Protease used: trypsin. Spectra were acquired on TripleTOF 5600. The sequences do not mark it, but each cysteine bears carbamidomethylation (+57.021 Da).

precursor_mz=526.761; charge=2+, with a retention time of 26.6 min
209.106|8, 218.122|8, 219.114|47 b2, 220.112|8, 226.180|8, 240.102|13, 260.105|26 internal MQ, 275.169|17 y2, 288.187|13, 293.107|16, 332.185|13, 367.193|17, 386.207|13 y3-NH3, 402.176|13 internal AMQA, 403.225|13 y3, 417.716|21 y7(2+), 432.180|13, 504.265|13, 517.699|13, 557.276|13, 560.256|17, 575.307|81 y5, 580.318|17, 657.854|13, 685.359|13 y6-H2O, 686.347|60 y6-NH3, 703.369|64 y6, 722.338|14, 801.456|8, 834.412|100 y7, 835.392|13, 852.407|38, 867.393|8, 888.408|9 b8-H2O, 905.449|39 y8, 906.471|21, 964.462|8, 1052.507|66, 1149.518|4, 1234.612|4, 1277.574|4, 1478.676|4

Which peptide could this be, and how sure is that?
FAMQATQQK, 0.99

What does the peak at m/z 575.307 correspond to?
m/z 575.307 is y5: the last 5 residues (ATQQK), charge 1+.